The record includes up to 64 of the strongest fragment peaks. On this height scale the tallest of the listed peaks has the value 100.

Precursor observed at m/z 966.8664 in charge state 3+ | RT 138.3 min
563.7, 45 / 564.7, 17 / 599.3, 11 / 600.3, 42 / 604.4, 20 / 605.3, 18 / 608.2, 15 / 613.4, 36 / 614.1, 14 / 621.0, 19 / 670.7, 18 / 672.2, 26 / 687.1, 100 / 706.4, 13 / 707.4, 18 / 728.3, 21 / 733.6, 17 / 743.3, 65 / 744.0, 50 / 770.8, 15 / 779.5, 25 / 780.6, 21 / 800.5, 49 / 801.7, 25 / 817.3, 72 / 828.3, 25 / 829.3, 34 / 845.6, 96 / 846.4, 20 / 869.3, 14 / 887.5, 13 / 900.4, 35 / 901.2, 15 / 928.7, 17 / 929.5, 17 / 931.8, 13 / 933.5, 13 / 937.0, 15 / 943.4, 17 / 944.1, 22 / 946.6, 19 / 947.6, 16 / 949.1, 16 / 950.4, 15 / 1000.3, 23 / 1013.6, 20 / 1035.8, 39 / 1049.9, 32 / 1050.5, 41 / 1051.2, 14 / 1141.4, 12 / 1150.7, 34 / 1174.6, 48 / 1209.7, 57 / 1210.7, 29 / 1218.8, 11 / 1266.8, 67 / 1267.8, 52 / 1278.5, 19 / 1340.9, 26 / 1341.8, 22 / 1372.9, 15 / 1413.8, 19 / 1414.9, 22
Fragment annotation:
* 600.3 = y5
* 728.3 = y6 +Q
* 829.3 = y7 +T
* 900.4 = y8 +A
* 1013.6 = y9 +L
* 1209.7 = y11 +PV
* 1266.8 = y12 +G
* 1413.8 = y13 +F
* 707.4 = y13 2+
* 887.5 = y16 2+ +VFL
* 1278.5 = y23 2+
* 869.3 = b6
* 563.7 = b8 2+ +EQ
* 613.4 = b9 2+ +V
* 687.1 = b10 2+ +F
* 743.3 = b11 2+ +L
* 817.3 = b12 2+ +F
* 845.6 = b13 2+ +G
* 943.4 = b15 2+ +PV
* 1000.3 = b16 2+ +L
* 1035.8 = b17 2+ +A
* 901.2 = y8 13C
* 1210.7 = y11 13C
* 1267.8 = y12 13C
Rank 1: [TMT6plex]-NVFAAHEQVFLFGPVLATQPVTQR 99%
Modifications: a TMT 6/10/11-plex tag on the N-terminus; Monoisotopic mass: 2897.5755 Da; Explained intensity: 53%; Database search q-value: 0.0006; From protein: Hydrocephalus-inducing protein (PAPYR_1595, A0ABQ8UX09); Location: 401-424; Protein's organism: Paratrimastix pyriformis; Observed mass: 2897.577 Da; Order not fixed by the main ion series: V2-H6, E7-Q8, P14-V15, P20-R24

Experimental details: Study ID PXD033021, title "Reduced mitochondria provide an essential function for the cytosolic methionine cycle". The sample was sourced from Paratrimastix pyriformis. Experimental condition: material: cells; tmt channels: differential centrifugation subcellular fractions (LOPIT). Protease for the digest: trypsin. The instrument was Orbitrap Fusion, and the fragmentation method was CID. Fragment m/z values are accurate only to about 0.5.